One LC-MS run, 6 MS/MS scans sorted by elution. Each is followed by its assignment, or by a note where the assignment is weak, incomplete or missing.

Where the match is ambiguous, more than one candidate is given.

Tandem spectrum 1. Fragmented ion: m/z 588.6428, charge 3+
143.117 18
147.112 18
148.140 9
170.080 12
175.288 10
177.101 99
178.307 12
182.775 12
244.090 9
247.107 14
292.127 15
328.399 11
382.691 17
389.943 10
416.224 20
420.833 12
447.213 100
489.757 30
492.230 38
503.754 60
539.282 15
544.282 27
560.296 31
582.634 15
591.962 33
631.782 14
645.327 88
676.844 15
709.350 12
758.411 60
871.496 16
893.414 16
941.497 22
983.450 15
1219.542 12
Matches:
* ARVDH(+57.02)GAEIITQSPGR - long shot, 20%
* (+57.02)-ARVDHGAEIITQSPGR - long shot, 10%
* none of these - likely, 70%
The doubt is over which residue is modified.
Precursor neutral mass: 1762.907 Da
Peak identities for the first candidate:
416.224 → y4
544.282 → y5
645.327 → y6
758.411 → y7
871.496 → y8
382.691 → b7^2
893.414 → b8
447.213 → b8^2
503.754 → b9^2
560.296 → b10^2
582.634 → prec-H2O^3

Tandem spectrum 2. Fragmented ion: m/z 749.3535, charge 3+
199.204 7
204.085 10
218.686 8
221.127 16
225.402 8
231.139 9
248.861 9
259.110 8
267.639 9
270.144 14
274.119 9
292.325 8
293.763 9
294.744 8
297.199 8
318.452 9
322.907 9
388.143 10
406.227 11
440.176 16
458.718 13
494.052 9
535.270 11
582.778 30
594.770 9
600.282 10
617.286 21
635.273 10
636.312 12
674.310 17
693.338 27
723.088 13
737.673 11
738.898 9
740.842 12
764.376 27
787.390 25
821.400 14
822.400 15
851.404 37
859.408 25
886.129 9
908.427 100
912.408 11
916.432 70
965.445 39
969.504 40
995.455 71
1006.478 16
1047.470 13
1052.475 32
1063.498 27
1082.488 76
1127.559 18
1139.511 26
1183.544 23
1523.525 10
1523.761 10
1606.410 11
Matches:
* (+57.02)-TKSENGLEFTSSGSANTETTK - toss-up, 50%
* TK(+57.02)SENGLEFTSSGSANTETTK - long shot, 20%
* TKSE(+57.02)NGLEFTSSGSANTETTK - long shot, 5%
* none of these - long shot, 25%
The doubt is over which residue is modified.
Precursor neutral mass: 2245.039 Da
Peak identities for the first candidate:
693.338 → y6
764.376 → y7
851.404 → y8
908.427 → y9
995.455 → y10
1082.488 → y11
1183.544 → y12
617.286 → b5
674.310 → b6
787.390 → b7
916.432 → b8
458.718 → b8^2
1063.498 → b9
582.778 → b10^2
270.144 → b2-NH3
388.143 → SENG internal

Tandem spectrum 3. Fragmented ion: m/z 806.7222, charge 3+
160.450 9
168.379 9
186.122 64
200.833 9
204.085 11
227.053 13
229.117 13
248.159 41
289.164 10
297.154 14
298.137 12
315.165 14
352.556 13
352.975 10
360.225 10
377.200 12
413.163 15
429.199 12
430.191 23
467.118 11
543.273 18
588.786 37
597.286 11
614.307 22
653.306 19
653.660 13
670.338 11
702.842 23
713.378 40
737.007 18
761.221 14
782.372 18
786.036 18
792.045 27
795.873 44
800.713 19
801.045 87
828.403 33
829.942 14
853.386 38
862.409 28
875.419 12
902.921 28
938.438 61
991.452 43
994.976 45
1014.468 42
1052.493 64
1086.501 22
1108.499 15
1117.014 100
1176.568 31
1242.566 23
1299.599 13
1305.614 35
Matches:
* K(+58.01)EDIAVNGEVEGKEEVEQETK - toss-up, 40%
* none of these - toss-up, 60%
Precursor neutral mass: 2417.145 Da
Peak identities:
248.159 → y2
377.200 → y3
862.409 → y7
991.452 → y8
1176.568 → y10
588.786 → y10^2
1305.614 → y11
653.306 → y11^2
702.842 → y12^2
795.873 → y14^2
828.403 → b7
1014.468 → b9
1242.566 → b11
1299.599 → b12
298.137 → b2-H2O
413.163 → b3-H2O
597.286 → b5-H2O
800.713 → prec-H2O^3
801.045 → prec-NH3^3
186.122 → GK internal
229.117 → DI internal
297.154 → EGK-H2O internal
315.165 → EGK internal

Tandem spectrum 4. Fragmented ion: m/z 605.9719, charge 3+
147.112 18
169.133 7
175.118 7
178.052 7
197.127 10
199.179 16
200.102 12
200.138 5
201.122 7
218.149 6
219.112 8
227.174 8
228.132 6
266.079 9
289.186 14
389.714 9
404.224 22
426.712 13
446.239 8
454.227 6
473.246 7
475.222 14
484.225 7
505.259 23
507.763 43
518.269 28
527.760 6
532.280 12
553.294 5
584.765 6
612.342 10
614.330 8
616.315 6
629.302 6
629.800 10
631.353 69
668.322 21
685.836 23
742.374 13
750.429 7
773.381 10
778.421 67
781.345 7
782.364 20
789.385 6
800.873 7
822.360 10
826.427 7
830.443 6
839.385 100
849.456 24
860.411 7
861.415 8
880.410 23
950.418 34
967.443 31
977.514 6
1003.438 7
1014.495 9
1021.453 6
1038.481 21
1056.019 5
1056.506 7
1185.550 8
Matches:
* (+57.02)-KFNALFAQGNYSEAAK - likely, 70%
* none of these - long shot, 30%
Precursor neutral mass: 1814.894 Da
Peak identities:
147.112 → y1
218.149 → y2
289.186 → y3
505.259 → y5
668.322 → y6
782.364 → y7
839.385 → y8
967.443 → y9
484.225 → y9^2
1038.481 → y10
1185.550 → y11
518.269 → b4
631.353 → b5
778.421 → b6
389.714 → b6^2
849.456 → b7
977.514 → b8
200.138 → y2-H2O
201.122 → y2-NH3
822.360 → y8-NH3
950.418 → y9-NH3
475.222 → y9-H2O^2
1021.453 → y10-NH3
584.765 → y11-NH3^2
614.330 → b5-NH3
750.429 → a6
200.102 → AQ internal
219.112 → FA internal
446.239 → FNAL internal

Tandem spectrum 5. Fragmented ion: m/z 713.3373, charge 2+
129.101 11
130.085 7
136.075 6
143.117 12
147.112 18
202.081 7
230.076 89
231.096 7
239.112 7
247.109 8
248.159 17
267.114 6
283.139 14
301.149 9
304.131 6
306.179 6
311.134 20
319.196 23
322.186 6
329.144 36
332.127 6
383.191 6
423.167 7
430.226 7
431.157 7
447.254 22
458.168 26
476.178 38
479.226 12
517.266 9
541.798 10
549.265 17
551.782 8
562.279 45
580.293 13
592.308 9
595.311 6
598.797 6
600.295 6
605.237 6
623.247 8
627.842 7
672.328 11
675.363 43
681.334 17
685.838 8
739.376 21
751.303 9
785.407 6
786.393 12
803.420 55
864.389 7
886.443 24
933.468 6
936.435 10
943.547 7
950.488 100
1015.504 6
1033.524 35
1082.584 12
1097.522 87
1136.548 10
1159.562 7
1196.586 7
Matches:
* (+57.02)-DGVM(+15.99)FQIDQATK - likely, 65%
* D(+57.02)GVM(+15.99)FQIDQATK - long shot, 10%
* none of these - long shot, 25%
The doubt is over which residue is modified.
Precursor neutral mass: 1424.660 Da
Peak identities for the first candidate:
147.112 → y1
248.159 → y2
319.196 → y3
447.254 → y4
562.279 → y5
675.363 → y6
803.420 → y7
950.488 → y8
1097.522 → y9
549.265 → y9^2
1196.586 → y10
598.797 → y10^2
230.076 → b2
329.144 → b3
476.178 → b4
623.247 → b5
751.303 → b6
864.389 → b7
129.101 → y1-H2O
130.085 → y1-NH3
430.226 → y4-NH3
785.407 → y7-H2O
786.393 → y7-NH3
933.468 → y8-NH3
1033.524 → y9-CH4SO
517.266 → y9-CH4SO^2
311.134 → b3-H2O
458.168 → b4-H2O
605.237 → b5-H2O
202.081 → a2
301.149 → a3
681.334 → prec-CH4SO^2
247.109 → VM(+15.99) internal
304.131 → GVM(+15.99) internal
423.167 → M(+15.99)FQ internal

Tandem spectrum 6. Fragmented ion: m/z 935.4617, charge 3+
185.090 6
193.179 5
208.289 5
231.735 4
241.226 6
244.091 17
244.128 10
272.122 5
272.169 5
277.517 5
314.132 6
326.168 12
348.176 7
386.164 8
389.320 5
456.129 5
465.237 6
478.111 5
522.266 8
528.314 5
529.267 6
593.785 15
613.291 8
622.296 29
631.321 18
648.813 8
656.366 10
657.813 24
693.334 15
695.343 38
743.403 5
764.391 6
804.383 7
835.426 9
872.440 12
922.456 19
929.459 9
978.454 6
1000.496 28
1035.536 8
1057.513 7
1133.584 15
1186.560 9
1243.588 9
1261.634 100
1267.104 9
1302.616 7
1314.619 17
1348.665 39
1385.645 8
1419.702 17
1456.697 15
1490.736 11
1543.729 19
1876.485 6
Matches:
* (+57.02)-RLSLESEGAGEGAAASPELSALEEAFR - toss-up, 50%
* RLSLE(+57.02)SEGAGEGAAASPELSALEEAFR - long shot, 10%
* none of these - toss-up, 40%
The doubt is over which residue is modified.
Precursor neutral mass: 2803.363 Da
Peak identities for the first candidate:
522.266 → y4
764.391 → y6
835.426 → y7
922.456 → y8
1035.536 → y9
1261.634 → y11
631.321 → y11^2
1348.665 → y12
1419.702 → y13
1490.736 → y14
656.366 → b5
743.403 → b6
872.440 → b7
929.459 → b8
465.237 → b8^2
1000.496 → b9
1057.513 → b10
529.267 → b10^2
1186.560 → b11
593.785 → b11^2
1243.588 → b12
622.296 → b12^2
1314.619 → b13
657.813 → b13^2
1385.645 → b14
693.334 → b14^2
1456.697 → b15
1543.729 → b16
613.291 → b12-H2O^2
648.813 → b13-H2O^2
185.090 → SP internal
244.091 → GEG internal
314.132 → SPE internal

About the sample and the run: The sample originates from Homo sapiens. Exploratory study of the proteome of neuromelanin granules and the surrounding substantia nigra tissue, isolated by laser microdissection from post-mortem brains of dementia with Lewy bodies cases and healthy controls. Global label-free data-dependent proteomics was validated by targeted parallel reaction monitoring. The protease here was trypsin. For these measurements the instrument was Orbitrap Fusion Lumos and fragmentation was done by HCD.